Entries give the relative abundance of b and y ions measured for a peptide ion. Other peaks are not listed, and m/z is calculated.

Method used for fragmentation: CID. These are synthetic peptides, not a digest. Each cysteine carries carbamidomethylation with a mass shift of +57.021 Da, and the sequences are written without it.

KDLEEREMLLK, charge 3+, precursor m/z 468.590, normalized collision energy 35
147.11,4 "y1";
244.13,2 "b2";
260.20,2 "y2";
373.28,1 "y3";
395.24,4 "y6++";
450.72,7 "b7++";
459.76,69 "y7++";
486.26,5 "b4";
504.32,1 "y4";
516.24,2 "b8++";
524.28,4 "y8++";
572.79,9 "b9++";
580.82,15 "y9++";
615.30,5 "b5";
629.33,22 "b10++";
638.33,100 "y10++"

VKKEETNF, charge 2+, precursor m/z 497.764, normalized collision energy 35
166.09,12 "y1";
228.17,22 "b2";
280.13,13 "y2";
356.27,4 "b3";
381.18,13 "y3";
384.18,7 "y6++";
415.22,57 "b7++";
448.23,48 "y7++";
485.31,12 "b4";
510.22,3 "y4";
614.35,19 "b5";
639.26,4 "y5";
715.40,17 "b6";
767.36,100 "y6";
829.44,15 "b7";
895.45,4 "y7"

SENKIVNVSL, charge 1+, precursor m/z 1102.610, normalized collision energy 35
459.22,11 "b4";
572.30,30 "b5";
671.37,47 "b6";
772.49,4 "y7";
785.42,16 "b7";
884.48,100 "b8";
886.54,14 "y8";
971.52,30 "b9"

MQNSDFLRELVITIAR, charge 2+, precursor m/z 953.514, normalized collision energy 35
359.24,1 "y3";
460.29,5 "y4";
461.18,2 "b4";
561.26,2 "b9++";
573.37,7 "y5";
576.21,2 "b5";
592.38,2 "y10++";
617.80,2 "b10++";
665.91,100 "y11++";
667.33,4 "b11++";
672.44,6 "y6";
723.28,2 "b6";
723.87,5 "b12++";
766.94,3 "y13++";
774.40,3 "b13++";
785.52,11 "y7";
823.96,3 "y14++";
830.94,2 "b14++";
836.36,1 "b7";
866.46,1 "b15++";
887.99,3 "y15++";
914.57,17 "y8";
992.46,4 "b8";
1070.67,1 "y9";
1121.50,6 "b9";
1234.59,5 "b10";
1330.82,1 "y11";
1333.66,9 "b11";
1446.74,7 "b12";
1547.79,3 "b13";
1660.87,2 "b14";
1731.91,7 "b15"

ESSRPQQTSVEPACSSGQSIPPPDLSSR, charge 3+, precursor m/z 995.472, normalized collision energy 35
386.20,1 "y7++";
434.73,8 "y8++";
462.27,1 "y4";
674.35,1 "y6";
771.40,4 "y7";
866.38,1 "b16++";
868.45,100 "y8";
878.42,10 "y17++";
894.89,2 "b17++";
914.43,2 "b8";
942.94,3 "y18++";
958.92,7 "b18++";
981.54,3 "y9";
1035.99,1 "y20++";
1058.98,63 "b20++";
1068.57,3 "y10";
1100.53,5 "b10";
1107.51,3 "b21++";
1229.58,11 "b11";
1253.65,2 "y12";
1318.62,1 "b25++"